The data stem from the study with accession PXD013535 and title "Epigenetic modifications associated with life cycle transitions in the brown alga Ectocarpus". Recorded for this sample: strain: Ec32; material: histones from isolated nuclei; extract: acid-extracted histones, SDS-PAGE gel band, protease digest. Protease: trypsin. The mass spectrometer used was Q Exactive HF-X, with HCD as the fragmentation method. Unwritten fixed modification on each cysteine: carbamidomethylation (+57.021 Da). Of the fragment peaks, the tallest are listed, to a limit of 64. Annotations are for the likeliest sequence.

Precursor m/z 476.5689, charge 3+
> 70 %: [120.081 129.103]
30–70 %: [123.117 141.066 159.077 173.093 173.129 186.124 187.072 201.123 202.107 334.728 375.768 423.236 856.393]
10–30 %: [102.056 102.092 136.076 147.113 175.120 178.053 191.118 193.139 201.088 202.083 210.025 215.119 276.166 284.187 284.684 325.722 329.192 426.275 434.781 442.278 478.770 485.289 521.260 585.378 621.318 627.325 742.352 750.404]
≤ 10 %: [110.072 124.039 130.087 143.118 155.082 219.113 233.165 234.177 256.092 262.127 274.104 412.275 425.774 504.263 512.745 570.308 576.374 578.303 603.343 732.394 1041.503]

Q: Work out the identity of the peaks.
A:
175.120 → y1
276.166 → y2
423.236 → y3
570.308 → y4
627.325 → y5
742.352 → y6
856.393 → y7
1041.503 → y9
521.260 → y9^2
621.318 → y11^2
187.072 → b2
274.104 → b3
512.745 → y9-NH3^2
256.092 → b3-H2O
159.077 → a2
102.056 → imm. E
120.081 → imm. F

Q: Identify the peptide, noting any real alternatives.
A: GESLGKNDGFFTR - high